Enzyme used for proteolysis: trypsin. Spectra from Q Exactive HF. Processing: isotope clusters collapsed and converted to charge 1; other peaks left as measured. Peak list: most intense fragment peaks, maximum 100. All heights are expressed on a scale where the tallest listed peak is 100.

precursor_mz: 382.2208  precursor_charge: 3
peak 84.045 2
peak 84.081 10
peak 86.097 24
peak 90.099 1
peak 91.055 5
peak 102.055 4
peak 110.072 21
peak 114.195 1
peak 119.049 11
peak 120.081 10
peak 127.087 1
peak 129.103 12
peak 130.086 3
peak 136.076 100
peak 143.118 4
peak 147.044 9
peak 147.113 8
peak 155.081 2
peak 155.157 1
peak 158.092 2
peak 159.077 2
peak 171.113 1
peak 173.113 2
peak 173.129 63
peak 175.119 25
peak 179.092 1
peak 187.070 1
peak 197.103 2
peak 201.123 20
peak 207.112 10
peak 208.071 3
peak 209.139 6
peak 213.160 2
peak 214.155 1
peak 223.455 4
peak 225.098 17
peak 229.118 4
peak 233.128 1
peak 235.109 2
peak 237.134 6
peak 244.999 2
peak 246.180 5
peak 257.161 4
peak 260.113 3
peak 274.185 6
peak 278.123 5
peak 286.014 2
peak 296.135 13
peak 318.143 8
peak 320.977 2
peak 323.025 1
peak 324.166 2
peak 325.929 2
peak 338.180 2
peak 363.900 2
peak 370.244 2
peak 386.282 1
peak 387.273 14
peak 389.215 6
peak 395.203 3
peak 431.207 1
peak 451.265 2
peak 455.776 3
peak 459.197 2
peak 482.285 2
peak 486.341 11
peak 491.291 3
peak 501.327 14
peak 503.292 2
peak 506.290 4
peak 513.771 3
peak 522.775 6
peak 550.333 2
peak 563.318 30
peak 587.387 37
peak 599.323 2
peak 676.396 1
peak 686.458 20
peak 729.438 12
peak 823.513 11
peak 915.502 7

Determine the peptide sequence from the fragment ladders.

At charge 3+, a precursor m/z of 382.2208 gives a neutral mass of 1143.641 Da.

The y ladder begins at 19.018 (water plus a proton) and is read from the C-terminus:
y1 175.119: +156.101 = R
y2 274.185: +99.066 = V
y3 387.273: +113.088 = L/I
y4 486.341: +99.068 = V
y5 587.387: +101.046 = T
y6 686.458: +99.071 = V
y7 823.513: +137.055 = H
Between the last y ion and the whole peptide (MH+): 321.13 = a gap, not read here

b-ion series, N-terminus onward, starting at 1.007 (a proton):
b2 235.109: +234.102 = a gap (could be A + Y, or F + S, or H + P, in either order)
b4 459.197: +224.088 = a gap (could be H + S, in either order)

Between the cleavages of b 235.109 and y 823.513, by the precursor mass: 87.03 = S

The steps fix <gap 234.102>SHVTVLVR, where a mass stands for residues that they leave open. L is written for L/I.

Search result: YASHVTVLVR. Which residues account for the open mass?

YA accounts for the 234.102 gap (calc. 234.100).
Calculated mass 1143.640 Da; observed 1143.641 Da.

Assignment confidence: 0.99
Marked peaks: 86.097 (L/I immonium); 110.072 (H immonium); 136.076 (Y immonium); 158.092 (y1-17); 159.077 (internal-AS); 173.129 (internal-VT-28); 175.119 (y1); 197.103 (internal-SH-28); 201.123 (internal-VT); 207.112 (a2); 209.139 (internal-HV-28); 213.160 (internal-VL); 225.098 (internal-SH); 235.109 (b2); 237.134 (internal-HV); 257.161 (y2-17); 274.185 (y2); 278.123 (internal-ASH-18); 296.135 (internal-ASH); 324.166 (internal-SHV); 338.180 (internal-HVT); 370.244 (y3-17); 387.273 (y3); 395.203 (internal-ASHV); 455.776 (y8^2+); 459.197 (b4); 482.285 (y9-18^2+); 486.341 (y4); 491.291 (y9^2+); 587.387 (y5); 686.458 (y6); 823.513 (y7)